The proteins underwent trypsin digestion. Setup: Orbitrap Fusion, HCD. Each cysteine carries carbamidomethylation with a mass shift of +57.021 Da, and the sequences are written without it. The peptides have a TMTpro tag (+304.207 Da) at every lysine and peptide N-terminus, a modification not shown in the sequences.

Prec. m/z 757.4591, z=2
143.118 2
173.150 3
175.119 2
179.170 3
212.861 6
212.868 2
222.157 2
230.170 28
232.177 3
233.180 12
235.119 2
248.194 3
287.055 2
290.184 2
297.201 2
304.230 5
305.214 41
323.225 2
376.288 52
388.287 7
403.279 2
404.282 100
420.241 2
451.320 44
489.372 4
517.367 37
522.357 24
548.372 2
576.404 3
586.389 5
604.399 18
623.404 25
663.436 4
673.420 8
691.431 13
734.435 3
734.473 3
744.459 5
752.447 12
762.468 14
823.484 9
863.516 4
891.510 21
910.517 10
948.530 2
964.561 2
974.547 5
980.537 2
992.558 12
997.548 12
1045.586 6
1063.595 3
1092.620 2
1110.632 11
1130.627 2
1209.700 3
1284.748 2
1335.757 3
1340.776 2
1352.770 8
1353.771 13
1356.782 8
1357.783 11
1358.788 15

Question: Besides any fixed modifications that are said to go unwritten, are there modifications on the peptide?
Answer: No modification to report.

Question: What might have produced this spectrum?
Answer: VLSSAETAK
Confidence: 99%

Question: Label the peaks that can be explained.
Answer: {"404.282": "b1", "376.288": "a1", "451.320": "y1", "305.214": "tag ion", "517.367": "b2", "623.404": "y3", "522.357": "y2", "891.510": "b6", "604.399": "b3", "762.468": "b5", "691.431": "b4", "997.548": "y7", "992.558": "b7", "752.447": "y4", "1110.632": "y8", "910.517": "y6", "823.484": "y5", "673.420": "b4-H2O", "1045.586": "b8-H2O", "974.547": "b7-H2O", "744.459": "b5-H2O", "586.389": "b3-H2O", "489.372": "a2", "663.436": "a4", "863.516": "a6", "1063.595": "b8", "734.435": "y4-H2O", "734.473": "a5", "576.404": "a3", "964.561": "a7", "1092.620": "y8-H2O"}

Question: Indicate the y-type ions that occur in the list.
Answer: y1, y2, y3, y4, y5, y6, y7 and y8.

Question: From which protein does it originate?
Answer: Spliceosome associated factor 3, U4/U6 recycling protein (Sart3, D3ZAS8), residues 38 to 46.

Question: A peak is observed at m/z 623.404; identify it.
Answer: The peak at m/z 623.404 belongs to y3, i.e. the last 3 residues (TAK), charge 1+.

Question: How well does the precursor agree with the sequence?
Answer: The error is +1.8 ppm, given a calculated m/z of 757.4577.